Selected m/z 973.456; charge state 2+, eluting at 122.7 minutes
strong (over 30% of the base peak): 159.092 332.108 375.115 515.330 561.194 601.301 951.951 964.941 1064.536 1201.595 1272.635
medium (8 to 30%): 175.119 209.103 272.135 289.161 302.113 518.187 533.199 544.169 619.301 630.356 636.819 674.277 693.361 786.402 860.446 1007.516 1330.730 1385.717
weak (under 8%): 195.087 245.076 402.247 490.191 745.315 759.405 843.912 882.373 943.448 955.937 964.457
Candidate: [+43.0058]-SEDWIAHGFTEDLINR (confidence 90%)
Modified residues: carbamylation on the N-terminus
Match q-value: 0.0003
Precursor neutral mass: 1944.897 Da
Order not shown by the fragments: S1-E2
Peak annotations: 175.119 is y1, 289.161 is y2, 402.247 is y3, 515.330 is y4, 630.356 is y5, 759.405 is y6, 860.446 is y7, 1007.516 is y8, 1064.536 is y9, 1201.595 is y10, 601.301 is y10^2, 1272.635 is y11, 636.819 is y11^2, 1385.717 is y12, 693.361 is y12^2, 786.402 is y13^2, 843.912 is y14^2, 375.115 is b3, 561.194 is b4, 674.277 is b5, 745.315 is b6, 882.373 is b7, 272.135 is y2-NH3, 533.199 is a4, 964.457 is precursor-H2O^2, 964.941 is precursor-NH3^2, 195.087 is int HG, 209.103 is int AH, 245.076 is int ED, 302.113 is int DW, 159.092 is W immonium

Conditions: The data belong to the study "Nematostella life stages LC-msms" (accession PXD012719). The sample was obtained from Nematostella vectensis. Enzyme used for proteolysis: trypsin. The peptide ions were fragmented by HCD; the mass spectrometer was Q Exactive.